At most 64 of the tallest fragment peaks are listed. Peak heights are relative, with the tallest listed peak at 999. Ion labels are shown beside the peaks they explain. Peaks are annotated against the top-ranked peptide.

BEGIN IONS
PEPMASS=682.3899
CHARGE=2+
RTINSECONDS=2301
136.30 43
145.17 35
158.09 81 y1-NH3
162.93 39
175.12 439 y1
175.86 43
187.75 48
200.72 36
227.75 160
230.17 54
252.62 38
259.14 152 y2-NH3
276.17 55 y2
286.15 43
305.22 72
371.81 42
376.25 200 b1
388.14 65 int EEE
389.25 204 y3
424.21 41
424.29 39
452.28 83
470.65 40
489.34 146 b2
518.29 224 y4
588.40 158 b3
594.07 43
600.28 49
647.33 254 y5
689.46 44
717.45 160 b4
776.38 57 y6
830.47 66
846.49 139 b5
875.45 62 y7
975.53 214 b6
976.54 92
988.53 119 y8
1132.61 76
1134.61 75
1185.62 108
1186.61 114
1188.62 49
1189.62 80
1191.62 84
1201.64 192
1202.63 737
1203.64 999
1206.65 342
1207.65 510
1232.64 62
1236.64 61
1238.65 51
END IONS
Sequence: [TMTpro]-ALVEEEITR
Estimated probability: 99%
Runners-up: none
PTMs: a TMTpro tag on the N-terminus
Molecular formula: C53[13C]7H103N13[15N]2O20
Calculated mass: 1362.7679 Da
Mass error: -2.0 ppm
Matched intensity: 37%
Protein: Cyclin-G-associated kinase (GAK, O14976)
Position in protein: 212-220
Taxon: Homo sapiens

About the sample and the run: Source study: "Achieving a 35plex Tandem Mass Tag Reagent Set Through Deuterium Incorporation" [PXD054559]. The sample originates from Homo sapiens. Sample details: material: cells. Protease used: trypsin. Ion dissociation was performed by HCD.